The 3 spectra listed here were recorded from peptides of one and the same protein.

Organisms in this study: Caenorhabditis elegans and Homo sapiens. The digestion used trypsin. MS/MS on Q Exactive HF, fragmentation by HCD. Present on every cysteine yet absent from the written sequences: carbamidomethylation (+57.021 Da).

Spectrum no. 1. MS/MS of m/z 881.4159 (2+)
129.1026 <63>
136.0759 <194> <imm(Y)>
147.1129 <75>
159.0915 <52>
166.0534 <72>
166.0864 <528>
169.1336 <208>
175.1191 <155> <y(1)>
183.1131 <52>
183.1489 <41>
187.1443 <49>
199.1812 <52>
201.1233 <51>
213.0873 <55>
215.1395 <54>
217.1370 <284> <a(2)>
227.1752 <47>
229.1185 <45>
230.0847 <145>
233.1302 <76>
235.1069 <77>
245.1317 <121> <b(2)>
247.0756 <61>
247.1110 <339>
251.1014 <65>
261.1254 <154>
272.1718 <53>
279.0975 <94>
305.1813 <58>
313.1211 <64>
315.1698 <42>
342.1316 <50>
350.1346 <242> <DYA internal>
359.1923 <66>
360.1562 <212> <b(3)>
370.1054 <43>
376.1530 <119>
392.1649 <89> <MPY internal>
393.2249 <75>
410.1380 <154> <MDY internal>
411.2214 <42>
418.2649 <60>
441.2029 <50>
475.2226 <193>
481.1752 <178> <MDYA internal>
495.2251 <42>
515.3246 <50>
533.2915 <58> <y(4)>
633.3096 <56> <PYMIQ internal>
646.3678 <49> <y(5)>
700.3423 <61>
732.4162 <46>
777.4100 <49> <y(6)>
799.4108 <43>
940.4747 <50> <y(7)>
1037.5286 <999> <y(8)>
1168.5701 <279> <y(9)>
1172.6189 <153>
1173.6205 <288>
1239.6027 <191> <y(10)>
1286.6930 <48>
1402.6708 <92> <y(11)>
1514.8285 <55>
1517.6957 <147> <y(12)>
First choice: IMDYAMPYMIQVMR
Posterior probability: 99%

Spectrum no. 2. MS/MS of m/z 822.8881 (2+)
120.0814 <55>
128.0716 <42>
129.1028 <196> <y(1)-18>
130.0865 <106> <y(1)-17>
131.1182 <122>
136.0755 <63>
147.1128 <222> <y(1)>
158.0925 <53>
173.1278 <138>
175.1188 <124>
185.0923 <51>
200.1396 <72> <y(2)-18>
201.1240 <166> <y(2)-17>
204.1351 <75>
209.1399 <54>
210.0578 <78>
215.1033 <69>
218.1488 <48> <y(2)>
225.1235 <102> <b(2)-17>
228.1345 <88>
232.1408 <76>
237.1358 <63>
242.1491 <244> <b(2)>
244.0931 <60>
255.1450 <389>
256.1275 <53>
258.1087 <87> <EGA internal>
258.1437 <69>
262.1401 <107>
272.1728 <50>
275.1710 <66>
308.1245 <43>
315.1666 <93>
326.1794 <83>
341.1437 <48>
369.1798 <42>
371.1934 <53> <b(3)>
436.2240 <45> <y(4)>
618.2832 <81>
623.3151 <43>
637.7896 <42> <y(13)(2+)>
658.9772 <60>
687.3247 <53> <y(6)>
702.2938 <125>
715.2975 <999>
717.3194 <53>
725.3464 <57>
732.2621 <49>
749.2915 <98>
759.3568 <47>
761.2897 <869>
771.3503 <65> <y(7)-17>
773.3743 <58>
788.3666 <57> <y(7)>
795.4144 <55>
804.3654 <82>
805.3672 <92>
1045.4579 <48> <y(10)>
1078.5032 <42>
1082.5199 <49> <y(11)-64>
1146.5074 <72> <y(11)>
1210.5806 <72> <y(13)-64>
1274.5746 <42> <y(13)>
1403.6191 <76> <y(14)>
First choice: IQEGATDAATHNAM[Oxidation]AK
Posterior probability: 99%

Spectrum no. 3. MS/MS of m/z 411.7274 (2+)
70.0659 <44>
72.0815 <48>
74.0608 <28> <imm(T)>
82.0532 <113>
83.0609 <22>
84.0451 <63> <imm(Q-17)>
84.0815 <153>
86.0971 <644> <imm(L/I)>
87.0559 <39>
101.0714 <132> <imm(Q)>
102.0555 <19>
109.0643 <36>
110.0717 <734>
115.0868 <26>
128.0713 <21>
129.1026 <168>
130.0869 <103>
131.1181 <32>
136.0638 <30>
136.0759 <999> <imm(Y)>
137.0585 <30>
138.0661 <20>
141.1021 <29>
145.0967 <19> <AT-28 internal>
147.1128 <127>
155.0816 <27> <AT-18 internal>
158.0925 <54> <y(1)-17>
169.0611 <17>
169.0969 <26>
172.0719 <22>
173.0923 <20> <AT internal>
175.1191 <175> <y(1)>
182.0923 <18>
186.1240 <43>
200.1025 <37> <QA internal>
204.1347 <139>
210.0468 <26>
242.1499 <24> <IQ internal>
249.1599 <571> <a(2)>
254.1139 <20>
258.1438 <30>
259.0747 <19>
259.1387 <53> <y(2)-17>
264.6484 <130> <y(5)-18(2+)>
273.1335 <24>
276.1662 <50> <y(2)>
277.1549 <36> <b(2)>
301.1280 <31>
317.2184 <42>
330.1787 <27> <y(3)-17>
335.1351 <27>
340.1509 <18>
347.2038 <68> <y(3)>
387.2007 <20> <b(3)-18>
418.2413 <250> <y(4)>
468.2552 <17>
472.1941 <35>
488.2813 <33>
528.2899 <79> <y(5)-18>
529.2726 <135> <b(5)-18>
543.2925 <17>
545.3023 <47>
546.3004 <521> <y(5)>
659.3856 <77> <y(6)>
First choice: YIQAATR
Posterior probability: 99%

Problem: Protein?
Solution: Probable clathrin heavy chain 1 (chc-1, P34574, Caenorhabditis elegans).